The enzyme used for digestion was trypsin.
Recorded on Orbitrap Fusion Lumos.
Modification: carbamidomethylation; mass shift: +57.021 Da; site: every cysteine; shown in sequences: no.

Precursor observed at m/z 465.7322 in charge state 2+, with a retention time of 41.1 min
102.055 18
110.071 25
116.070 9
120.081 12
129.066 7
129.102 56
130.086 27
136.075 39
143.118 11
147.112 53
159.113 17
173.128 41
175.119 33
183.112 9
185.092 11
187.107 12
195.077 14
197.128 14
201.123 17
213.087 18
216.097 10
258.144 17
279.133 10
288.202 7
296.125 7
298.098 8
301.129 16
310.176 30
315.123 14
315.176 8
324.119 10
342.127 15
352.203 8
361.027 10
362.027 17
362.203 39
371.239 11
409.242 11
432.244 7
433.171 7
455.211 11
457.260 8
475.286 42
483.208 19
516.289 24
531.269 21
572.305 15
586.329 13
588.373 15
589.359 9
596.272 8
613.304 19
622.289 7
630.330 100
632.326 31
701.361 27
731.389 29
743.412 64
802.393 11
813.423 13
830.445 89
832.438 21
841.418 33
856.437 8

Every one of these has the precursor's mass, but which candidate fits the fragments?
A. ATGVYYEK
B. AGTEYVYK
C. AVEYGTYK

AGTEYVYK, listed as B. Matched b and y ions by option: 2 for A, 7 for B and 2 for C.

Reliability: almost certain
Peak identities: 147.112 -> y1, 310.176 -> y2, 409.242 -> y3, 572.305 -> y4, 701.361 -> y5, 802.393 -> y6, 129.066 -> b2, 129.102 -> y1-H2O, 130.086 -> y1-NH3, 841.418 -> y7-H2O, 102.055 -> imm E, 136.075 -> imm Y
Likely also present: VSINNNLR, charge 2, m/z 465.26; its peaks: 175.119 -> y1, 187.107 -> b2, 288.202 -> y2, 516.289 -> y4, 630.330 -> y5, 743.412 -> y6, 830.445 -> y7